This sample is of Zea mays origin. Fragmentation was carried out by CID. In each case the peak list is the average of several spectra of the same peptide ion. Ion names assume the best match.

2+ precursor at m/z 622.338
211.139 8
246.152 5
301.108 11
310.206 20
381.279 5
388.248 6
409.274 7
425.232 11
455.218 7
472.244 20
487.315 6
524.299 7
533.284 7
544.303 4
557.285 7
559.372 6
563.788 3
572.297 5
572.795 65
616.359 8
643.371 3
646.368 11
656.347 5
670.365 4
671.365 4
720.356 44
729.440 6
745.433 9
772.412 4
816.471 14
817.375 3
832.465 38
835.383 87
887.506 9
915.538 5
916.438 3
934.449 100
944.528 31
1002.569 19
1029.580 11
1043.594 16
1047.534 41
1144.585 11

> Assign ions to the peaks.
934.449 is y8, 835.383 is y7, 572.795 is y10++, 720.356 is y6, 1047.534 is y9, 472.244 is y4, 310.206 is b3, 425.232 is int PIVD, 1144.585 is y10, 211.139 is int PI, 524.299 is b5, 455.218 is y4-NH3, 409.274 is b4, 572.297 is int PIVDF, 246.152 is y2, 381.279 is a4, 671.365 is b6, 772.412 is b7, 643.371 is a6, 563.788 is y10-H2O++, 916.438 is y8-H2O, 817.375 is y7-H2O

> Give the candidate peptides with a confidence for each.
VPIVDFTPEAR
ID confidence: 0.99

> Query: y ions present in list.
y2, y4, y6, y7, y8, y9 and y10.